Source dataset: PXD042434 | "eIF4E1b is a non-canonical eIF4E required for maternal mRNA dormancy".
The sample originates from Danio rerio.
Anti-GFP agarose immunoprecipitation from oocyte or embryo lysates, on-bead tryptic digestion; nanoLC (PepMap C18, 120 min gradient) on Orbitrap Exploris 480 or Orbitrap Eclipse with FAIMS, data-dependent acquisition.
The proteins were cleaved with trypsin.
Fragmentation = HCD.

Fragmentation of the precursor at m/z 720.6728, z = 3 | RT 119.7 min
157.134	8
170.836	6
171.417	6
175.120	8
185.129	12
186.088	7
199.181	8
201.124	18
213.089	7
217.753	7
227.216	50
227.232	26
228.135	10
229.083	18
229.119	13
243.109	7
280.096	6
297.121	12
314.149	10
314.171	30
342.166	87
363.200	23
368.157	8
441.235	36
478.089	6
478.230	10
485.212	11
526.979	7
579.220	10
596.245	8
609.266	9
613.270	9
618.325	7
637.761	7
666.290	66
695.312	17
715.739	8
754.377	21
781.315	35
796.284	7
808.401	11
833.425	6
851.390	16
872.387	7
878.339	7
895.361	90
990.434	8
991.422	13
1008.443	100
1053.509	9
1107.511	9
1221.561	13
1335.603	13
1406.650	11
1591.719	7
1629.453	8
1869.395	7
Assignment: [+42.0106]-ADLVQNAANNVLNDGMDTSR, probability 99%
Chemical formula: C86H142N28O35S
Mass error: +2.4 ppm
Intensity explained: 72%
Bond coverage: 16 of 19
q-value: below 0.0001
Protein match: Presenilin-1 (psen1, Q9W6T7)
Residues: 2-21
Species: Danio rerio
Neutral mass: 2158.997 Da
Order not shown by the fragments: A1-D2, N6-A7, T18-S19
Ion assignments: y9 1008.44, y8 895.36, b3 342.17, y6 666.29, b4 441.24, y7 781.32, a3 314.17, y3 363.20, b7 754.38, b2 229.08, int. DL-CO 201.12, y13-NH3++ 695.31, y16-H2O++ 851.39, y12 1335.60, int. DL 229.12, y9-NH3 991.42, y11 1221.56, y13 1406.65, int. VQ 228.14, y4 478.23, int. QNA 314.15, y10 1107.51, b10 1053.51, y5 609.27, y9-H2O 990.43, y1 175.12, int. NA 186.09, y8-NH3 878.34, int. QN 243.11, y15 1591.72